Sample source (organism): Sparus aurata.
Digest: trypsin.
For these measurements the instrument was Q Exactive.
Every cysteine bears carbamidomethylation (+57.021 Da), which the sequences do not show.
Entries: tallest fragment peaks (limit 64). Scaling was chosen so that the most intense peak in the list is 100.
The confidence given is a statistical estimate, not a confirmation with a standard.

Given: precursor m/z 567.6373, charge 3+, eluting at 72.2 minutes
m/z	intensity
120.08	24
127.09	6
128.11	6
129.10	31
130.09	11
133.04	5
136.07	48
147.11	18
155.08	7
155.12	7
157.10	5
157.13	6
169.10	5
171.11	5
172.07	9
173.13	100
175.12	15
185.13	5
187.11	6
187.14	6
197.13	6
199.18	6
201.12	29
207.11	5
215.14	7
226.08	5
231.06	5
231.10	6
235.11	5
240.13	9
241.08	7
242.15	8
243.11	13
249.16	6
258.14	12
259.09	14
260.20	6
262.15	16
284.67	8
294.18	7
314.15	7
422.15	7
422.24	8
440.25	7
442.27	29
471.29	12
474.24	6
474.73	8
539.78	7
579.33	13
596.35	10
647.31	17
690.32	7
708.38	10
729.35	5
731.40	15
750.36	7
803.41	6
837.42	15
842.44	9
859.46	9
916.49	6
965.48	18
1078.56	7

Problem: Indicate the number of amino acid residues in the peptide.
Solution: Residue count: 16.

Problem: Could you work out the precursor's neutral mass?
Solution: The neutral mass is 1699.890 Da, from (m/z − 1.00728) × 3.

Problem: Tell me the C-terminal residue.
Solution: That is lysine (K).

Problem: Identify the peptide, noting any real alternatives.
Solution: NGAALTNSIQYPPVQK
Reliability: 0.99

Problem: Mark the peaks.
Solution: 136.07: Y immonium, 129.10: y1-H2O, 147.11: y1, 731.40: y6, 243.11: b3, 258.14: y2-NH3, 471.29: y4, 130.09: y1-NH3, 842.44: b9, 859.46: y7, 172.07: b2, 422.24: internal-PPVQ, 284.67: y5++, 314.15: b4, 294.18: internal-PPV, 226.08: b3-NH3, 729.35: b8
Probable co-eluting peptide: TVEEYLQEEHPGLR/3 at m/z 567.29, with 175.12: y1, 201.12: b2, 442.27: y4, 579.33: y5, 708.38: y6, 837.42: y7, 965.48: y8, 1078.56: y9